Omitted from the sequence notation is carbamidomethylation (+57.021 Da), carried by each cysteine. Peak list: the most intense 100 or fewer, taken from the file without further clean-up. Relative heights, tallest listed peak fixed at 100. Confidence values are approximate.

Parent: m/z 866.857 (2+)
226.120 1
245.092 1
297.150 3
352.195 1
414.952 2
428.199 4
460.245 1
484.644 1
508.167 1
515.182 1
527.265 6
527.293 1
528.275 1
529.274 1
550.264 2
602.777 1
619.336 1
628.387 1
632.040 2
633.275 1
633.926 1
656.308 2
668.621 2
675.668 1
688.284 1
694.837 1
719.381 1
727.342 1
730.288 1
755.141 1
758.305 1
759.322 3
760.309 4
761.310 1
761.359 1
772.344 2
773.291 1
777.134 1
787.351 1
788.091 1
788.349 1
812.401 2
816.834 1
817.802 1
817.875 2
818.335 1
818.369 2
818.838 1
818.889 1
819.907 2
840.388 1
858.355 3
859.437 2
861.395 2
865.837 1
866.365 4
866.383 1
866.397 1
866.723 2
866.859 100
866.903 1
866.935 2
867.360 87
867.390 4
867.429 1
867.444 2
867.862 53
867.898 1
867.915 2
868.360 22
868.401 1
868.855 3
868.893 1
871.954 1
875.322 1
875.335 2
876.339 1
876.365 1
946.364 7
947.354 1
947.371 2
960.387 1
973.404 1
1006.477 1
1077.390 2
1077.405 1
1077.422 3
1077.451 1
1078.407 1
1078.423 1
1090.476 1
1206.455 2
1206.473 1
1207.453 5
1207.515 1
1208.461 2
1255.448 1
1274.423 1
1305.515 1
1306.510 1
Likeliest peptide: PGAAMVEMADGY[+79.9663]AVDR (0.99)
Modified residues: phosphorylation on Y12; Elemental formula: C69H110N19O27PS2; Intensity explained: 57%; Backbone bonds with an ion: 10 of 15; Protein: Heterogeneous nuclear ribonucleoprotein L (HNRNPL, P14866); Protein's organism: Homo sapiens; Neutral mass: 1731.699 Da; Order not fixed by the main ion series: G2-A3, G11-Y12, A13-R16
Peak annotations:
460.25 y4
760.31 y6
875.34 y7
946.36 y8
1077.41 y9
1206.46 y10
1305.52 y11
818.34 y15 2+
226.12 b3
297.15 b4
428.20 b5
527.27 b6
656.31 b7
787.35 b8
973.40 b10
840.39 b9-H2O
1255.45 b12-H2O
817.88 prec-H3PO4 2+
858.36 prec-NH3 2+
866.86 prec 2+
761.31 y6 isotope
818.37 prec-H3PO4 2+ isotope
818.84 y15 2+ isotope
867.36 prec 2+ isotope
876.34 y7 isotope
947.37 y8 isotope
1306.51 y11 isotope

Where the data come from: In terms of species, the sample is from Homo sapiens. Sample details: strain: HEK293T; material: cell lysate; extract: TiO2 phosphopeptide enrichment. The enzyme used for digestion was trypsin.